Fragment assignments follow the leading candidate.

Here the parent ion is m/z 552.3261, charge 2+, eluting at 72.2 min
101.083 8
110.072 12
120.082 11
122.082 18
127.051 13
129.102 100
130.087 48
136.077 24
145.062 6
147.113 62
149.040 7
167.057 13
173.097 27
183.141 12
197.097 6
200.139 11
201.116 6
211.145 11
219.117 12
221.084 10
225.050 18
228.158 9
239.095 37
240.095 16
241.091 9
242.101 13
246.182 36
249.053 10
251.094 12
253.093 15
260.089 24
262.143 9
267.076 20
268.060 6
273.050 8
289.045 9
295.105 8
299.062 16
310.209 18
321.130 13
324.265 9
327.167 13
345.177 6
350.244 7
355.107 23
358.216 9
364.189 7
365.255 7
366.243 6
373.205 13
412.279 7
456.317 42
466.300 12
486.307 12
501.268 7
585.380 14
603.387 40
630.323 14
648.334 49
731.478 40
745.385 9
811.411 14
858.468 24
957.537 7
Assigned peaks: 147.113 y1; 246.182 y2; 456.317 y4; 603.387 y5; 731.478 y6; 366.243 y6(2+); 466.300 y8(2+); 260.089 b3; 501.268 b5; 648.334 b6; 745.385 b7; 858.468 b8; 957.537 b9; 129.102 y1-H2O; 130.087 y1-NH3; 630.323 b6-H2O; 364.189 b7-H2O(2+); 145.062 a2; 211.145 internal-PI; 310.209 internal-PIV; 486.307 internal-IKFP; 120.082 imm(F)
Possible sequences:
1. GDSIKFPIVK (confidence 99%)
Theoretical neutral mass: 1102.6386 Da
Precursor error: -0.9 ppm
Matched intensity: 53%
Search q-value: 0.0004
Observed mass: 1102.638 Da

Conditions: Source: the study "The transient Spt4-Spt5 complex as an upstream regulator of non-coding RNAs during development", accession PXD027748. The origin of the sample is Paramecium tetraurelia. Experimental condition: material: whole-cell extract; time: beginning of sexual cycle (meiosis); medium: WGP medium, then starved; extract: anti-FLAG immunoprecipitate. The sample was digested using trypsin. Spectra from Q Exactive.